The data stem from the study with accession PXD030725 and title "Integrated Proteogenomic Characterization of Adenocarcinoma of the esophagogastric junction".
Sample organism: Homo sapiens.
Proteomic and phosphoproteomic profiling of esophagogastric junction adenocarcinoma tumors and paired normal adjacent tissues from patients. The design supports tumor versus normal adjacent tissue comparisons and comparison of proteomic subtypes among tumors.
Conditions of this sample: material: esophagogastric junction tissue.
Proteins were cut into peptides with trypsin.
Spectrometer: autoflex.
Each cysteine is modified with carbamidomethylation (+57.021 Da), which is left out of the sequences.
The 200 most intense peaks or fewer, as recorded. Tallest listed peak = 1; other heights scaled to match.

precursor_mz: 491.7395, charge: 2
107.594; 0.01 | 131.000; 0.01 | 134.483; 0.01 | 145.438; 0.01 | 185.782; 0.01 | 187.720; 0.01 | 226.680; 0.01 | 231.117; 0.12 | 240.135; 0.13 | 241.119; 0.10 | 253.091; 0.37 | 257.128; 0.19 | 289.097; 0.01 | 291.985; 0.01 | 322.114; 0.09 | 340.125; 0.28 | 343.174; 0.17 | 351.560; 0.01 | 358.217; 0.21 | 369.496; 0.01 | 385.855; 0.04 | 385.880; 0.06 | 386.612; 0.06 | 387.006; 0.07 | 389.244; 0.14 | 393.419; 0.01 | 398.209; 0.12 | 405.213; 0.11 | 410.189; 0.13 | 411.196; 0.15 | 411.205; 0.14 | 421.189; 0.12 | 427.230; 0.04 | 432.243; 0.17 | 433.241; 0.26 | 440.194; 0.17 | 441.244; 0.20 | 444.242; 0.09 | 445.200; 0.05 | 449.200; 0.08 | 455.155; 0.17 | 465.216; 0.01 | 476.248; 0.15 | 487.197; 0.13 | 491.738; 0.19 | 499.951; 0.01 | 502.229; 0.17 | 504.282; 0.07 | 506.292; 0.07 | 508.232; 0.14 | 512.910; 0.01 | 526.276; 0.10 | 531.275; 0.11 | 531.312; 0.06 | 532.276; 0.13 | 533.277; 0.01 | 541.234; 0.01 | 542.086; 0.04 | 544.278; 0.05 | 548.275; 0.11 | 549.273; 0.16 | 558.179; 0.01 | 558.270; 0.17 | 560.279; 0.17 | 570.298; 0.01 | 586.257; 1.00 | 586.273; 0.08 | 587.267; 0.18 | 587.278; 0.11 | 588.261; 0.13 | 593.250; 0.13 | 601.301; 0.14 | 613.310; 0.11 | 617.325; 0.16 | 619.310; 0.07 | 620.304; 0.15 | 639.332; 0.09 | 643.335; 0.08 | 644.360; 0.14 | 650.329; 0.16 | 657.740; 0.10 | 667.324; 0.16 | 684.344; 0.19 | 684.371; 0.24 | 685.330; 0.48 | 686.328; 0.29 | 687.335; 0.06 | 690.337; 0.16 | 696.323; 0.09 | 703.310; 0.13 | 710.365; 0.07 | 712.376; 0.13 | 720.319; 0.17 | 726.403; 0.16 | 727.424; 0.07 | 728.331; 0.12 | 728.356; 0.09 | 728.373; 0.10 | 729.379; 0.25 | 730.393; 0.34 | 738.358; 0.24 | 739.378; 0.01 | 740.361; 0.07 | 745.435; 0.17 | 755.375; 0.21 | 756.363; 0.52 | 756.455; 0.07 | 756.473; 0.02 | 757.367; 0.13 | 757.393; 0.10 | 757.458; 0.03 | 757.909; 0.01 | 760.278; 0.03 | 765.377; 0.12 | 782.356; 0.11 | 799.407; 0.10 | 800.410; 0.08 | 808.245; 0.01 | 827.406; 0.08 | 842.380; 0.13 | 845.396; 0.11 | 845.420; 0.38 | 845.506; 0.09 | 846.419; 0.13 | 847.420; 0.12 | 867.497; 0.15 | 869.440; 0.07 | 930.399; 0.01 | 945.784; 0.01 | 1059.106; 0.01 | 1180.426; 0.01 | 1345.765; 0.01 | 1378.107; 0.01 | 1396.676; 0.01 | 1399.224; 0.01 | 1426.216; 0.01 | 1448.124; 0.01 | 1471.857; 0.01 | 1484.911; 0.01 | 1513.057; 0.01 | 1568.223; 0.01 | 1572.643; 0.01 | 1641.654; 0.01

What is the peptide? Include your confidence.
HDSVFVAAH
Posterior probability: 99%
Close rivals: none in contention

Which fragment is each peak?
{"253.091": "b2", "322.114": "b3-H2O", "340.125": "b3", "343.174": "b6(2+)", "421.189": "b4-H2O", "433.241": "internal-SVFV", "449.200": "internal-DSVF", "491.738": "parent(2+)", "544.278": "y5", "558.270": "a5", "586.257": "b5", "667.324": "b6-H2O", "685.330": "b6", "686.328": "b6 isotope", "687.335": "b6 2nd isotope", "712.376": "y7-H2O", "728.373": "a7", "730.393": "y7", "738.358": "b7-H2O", "756.363": "b7", "757.367": "b7 isotope", "799.407": "a8", "800.410": "a8 isotope", "827.406": "b8", "845.420": "y8", "846.419": "y8 isotope", "847.420": "y8 2nd isotope"}

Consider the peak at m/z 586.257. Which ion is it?
m/z 586.257 is labelled b5, which refers to the first 5 residues (HDSVF), charge 1+.

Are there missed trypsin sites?
No site was missed.

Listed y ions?
y5, y7 and y8.

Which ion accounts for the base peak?
m/z 586.257 represents b5, namely the first 5 residues (HDSVF), charge 1+.